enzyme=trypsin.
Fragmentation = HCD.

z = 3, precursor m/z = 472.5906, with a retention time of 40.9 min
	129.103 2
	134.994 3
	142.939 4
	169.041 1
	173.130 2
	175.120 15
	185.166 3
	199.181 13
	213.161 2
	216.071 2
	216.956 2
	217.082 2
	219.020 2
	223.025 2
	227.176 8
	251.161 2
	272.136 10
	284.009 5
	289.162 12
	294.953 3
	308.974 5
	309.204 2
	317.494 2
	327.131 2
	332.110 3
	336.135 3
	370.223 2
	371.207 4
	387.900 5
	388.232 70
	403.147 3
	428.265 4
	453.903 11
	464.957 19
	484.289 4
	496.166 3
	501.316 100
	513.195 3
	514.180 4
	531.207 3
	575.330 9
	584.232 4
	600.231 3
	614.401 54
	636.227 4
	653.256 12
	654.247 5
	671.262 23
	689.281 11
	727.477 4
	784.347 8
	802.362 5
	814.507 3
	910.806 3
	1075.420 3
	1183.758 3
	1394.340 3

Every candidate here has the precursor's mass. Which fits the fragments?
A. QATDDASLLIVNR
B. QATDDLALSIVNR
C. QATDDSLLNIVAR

Choose A, QATDDASLLIVNR. b and y ions that find a matching peak: 9 for A, 6 for B and 2 for C.

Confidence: near certain, 99%
Fragment matches:
m/z 175.12: y1
m/z 185.17: IV-CO internal
m/z 199.18: LL-CO internal
m/z 213.16: IV internal
m/z 217.08: TD internal
m/z 227.18: LL internal
m/z 251.16: y4^2+
m/z 272.14: y2-NH3
m/z 289.16: y2
m/z 332.11: TDD internal
m/z 370.22: y3-H2O
m/z 371.21: y3-NH3
m/z 388.23: y3
m/z 403.15: ATDD internal
m/z 484.29: y4-NH3
m/z 501.32: y4
m/z 513.20: b5-H2O
m/z 514.18: b5-NH3
m/z 531.21: b5
m/z 584.23: b6-H2O
m/z 614.40: y5
m/z 671.26: b7-H2O
m/z 689.28: b7
m/z 784.35: b8-H2O
m/z 802.36: b8